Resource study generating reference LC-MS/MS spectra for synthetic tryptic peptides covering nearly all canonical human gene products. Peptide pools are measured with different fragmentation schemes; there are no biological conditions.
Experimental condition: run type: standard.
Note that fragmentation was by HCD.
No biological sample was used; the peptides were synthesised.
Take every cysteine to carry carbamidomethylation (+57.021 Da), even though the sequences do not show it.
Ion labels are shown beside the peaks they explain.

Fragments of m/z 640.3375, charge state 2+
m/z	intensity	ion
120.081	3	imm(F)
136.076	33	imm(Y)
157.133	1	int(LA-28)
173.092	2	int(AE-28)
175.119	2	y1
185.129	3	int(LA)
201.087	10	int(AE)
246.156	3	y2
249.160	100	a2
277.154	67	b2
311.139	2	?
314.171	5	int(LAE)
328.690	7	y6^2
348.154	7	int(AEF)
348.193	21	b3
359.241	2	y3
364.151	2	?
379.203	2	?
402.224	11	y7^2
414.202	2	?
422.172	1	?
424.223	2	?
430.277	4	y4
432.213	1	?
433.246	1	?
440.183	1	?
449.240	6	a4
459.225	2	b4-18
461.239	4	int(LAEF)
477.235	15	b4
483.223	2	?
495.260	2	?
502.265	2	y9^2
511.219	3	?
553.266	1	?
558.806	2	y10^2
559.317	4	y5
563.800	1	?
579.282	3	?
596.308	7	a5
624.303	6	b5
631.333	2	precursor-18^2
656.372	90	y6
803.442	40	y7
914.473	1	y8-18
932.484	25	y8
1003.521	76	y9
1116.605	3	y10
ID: YLAEFPEALAR
How sure: very strong
Chemical formula: C60H90N14O17
Monoisotopic mass: 1278.6608 Da
Matched intensity: 96%
Bond coverage: 10 of 10
Observed mass: 1278.660 Da
Order not shown by the fragments: none